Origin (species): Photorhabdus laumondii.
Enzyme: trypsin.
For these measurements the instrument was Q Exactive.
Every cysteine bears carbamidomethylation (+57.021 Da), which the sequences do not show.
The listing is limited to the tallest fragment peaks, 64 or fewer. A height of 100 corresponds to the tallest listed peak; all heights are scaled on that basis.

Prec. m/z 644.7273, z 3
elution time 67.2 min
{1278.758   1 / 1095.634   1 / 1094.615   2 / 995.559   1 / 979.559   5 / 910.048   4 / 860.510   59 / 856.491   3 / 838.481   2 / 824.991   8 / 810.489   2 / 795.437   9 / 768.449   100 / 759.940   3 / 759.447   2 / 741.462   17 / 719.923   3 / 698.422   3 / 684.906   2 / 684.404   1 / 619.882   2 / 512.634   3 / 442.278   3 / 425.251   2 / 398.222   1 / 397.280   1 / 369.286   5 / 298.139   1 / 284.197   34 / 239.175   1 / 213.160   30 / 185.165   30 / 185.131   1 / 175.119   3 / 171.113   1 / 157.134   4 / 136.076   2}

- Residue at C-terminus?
  R, that is, arginine.

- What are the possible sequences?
  LVAIPAEILRN(+0.98)SIVPLGR
Match probability: 98%

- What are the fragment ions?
  157.134 int. AI-CO; 171.113 int. VA; 175.119 y1; 185.131 int. AI; 185.165 a2; 213.160 b2; 284.197 b3; 298.139 int. PAE; 369.286 a4; 397.280 b4; 425.251 y4-NH3; 442.278 y4; 619.882 y11++; 684.404 y12++; 684.906 y12++ isotope; 719.923 y13++; 741.462 y7; 759.447 y14-H2O++; 759.940 y14-NH3++; 768.449 y14++; 824.991 y15++; 838.481 y8-H2O; 856.491 y8; 860.510 y16++; 910.048 y17++; 995.559 y9-NH3

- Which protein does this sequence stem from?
  Alpha/beta fold hydrolase (GPY51_15390, A0A6L9JR79), residues 175 to 192.